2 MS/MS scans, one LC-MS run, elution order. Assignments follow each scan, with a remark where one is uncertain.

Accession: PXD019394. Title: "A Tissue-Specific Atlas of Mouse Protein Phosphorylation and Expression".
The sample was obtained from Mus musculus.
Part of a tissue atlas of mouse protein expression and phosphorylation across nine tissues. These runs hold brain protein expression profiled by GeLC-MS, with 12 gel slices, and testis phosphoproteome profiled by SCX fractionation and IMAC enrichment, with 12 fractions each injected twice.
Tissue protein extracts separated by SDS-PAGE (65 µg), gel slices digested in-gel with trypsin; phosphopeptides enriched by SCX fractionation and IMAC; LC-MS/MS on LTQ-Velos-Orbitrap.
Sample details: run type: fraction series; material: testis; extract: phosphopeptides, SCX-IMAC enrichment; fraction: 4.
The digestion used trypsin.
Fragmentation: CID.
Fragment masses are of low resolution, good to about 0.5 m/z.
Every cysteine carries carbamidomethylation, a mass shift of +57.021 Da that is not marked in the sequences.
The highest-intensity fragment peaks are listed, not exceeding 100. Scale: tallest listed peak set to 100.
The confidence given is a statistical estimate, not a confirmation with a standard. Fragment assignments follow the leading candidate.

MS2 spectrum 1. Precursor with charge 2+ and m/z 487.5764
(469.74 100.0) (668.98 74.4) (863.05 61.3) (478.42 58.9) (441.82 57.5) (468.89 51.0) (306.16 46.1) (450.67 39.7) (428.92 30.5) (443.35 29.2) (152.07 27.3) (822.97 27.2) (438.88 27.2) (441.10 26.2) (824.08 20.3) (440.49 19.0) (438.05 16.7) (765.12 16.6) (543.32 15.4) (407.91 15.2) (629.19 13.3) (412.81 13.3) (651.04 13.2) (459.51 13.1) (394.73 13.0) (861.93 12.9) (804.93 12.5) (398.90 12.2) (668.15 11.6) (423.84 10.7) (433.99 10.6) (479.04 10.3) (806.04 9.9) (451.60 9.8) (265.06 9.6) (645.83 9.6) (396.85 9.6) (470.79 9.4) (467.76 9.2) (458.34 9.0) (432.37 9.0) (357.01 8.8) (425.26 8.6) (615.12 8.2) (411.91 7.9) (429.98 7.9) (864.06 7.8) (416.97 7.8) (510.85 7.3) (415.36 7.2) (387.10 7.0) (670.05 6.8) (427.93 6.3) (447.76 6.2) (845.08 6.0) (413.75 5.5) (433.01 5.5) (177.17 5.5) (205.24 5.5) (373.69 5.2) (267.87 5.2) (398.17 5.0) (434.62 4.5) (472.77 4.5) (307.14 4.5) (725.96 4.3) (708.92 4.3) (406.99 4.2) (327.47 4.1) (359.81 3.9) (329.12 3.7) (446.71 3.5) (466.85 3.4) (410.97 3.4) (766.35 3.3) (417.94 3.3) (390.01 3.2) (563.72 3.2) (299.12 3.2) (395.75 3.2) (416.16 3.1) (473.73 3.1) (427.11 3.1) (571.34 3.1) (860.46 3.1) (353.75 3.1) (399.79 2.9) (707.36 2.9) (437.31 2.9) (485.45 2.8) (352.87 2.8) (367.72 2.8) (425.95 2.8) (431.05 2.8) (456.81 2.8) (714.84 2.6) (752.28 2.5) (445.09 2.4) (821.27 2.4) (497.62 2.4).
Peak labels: -
Assignment: no peptide assigned
Measured neutral mass: 973.138 Da

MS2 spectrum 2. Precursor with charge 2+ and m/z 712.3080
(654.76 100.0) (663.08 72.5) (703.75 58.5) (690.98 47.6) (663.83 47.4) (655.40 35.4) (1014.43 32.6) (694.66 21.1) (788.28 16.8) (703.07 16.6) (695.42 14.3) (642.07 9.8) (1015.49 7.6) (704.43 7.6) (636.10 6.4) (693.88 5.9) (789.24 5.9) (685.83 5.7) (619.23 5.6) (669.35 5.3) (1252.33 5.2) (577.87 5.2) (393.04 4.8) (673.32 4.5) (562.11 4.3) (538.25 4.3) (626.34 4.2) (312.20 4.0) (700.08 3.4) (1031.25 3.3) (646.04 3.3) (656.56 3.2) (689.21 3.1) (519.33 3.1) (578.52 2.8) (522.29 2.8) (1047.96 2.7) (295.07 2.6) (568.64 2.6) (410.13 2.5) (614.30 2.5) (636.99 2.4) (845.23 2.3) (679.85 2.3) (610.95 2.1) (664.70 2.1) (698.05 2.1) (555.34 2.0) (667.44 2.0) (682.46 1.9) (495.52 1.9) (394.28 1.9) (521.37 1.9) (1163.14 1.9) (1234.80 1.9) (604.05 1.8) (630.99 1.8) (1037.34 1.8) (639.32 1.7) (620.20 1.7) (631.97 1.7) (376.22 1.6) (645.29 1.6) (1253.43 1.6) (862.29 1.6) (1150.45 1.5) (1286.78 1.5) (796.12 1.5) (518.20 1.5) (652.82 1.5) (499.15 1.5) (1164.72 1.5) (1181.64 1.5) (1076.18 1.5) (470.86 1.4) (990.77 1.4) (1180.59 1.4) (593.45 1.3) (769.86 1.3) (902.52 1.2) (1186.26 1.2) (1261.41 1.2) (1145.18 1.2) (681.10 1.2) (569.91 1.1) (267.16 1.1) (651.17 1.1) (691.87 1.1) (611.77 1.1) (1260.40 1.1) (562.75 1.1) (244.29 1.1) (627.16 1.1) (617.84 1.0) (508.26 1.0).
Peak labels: -
Assignment: unassigned
Measured neutral mass: 1422.601 Da